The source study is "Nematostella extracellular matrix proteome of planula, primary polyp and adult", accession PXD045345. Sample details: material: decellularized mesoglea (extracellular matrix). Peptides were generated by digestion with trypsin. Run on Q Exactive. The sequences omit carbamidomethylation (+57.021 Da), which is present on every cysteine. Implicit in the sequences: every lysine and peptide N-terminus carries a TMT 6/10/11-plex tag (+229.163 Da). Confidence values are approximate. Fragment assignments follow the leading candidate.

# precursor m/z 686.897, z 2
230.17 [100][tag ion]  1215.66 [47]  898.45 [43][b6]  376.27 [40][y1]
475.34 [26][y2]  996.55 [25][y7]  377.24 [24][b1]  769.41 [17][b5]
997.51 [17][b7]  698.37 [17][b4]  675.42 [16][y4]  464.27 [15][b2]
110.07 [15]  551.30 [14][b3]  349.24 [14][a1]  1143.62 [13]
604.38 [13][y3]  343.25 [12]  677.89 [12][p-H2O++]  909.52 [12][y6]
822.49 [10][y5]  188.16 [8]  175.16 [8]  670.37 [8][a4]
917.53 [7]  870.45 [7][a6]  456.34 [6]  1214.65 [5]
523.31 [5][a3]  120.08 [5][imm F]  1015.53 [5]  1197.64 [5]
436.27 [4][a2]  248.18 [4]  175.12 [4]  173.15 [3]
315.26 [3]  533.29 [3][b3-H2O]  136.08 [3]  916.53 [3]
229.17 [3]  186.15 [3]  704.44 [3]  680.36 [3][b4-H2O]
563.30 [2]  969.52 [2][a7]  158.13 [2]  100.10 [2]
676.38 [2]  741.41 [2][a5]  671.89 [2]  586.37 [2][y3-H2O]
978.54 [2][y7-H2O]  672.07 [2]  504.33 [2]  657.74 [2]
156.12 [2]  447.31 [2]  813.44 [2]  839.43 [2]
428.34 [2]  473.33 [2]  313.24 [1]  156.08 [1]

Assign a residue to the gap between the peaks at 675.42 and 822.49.
The two peaks differ by 147.07; this matches phenylalanine (F), residue mass 147.07.

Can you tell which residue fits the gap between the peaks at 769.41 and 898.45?
Delta = 129.04; match: glutamate (E) (residue mass 129.04).

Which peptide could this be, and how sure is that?
1. FSSFAEVK (0.99)

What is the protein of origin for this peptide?
VWFA domain-containing protein (NEMVEDRAFT_v1g217934, A7SV34), residues 323 to 330.

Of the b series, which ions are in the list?
b1, b2, b3, b4, b5, b6 and b7.

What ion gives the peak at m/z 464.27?
The peak at m/z 464.27 belongs to b2, i.e. the first 2 residues (FS), charge 1+.

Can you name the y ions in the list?
y1, y2, y3, y4, y5, y6 and y7.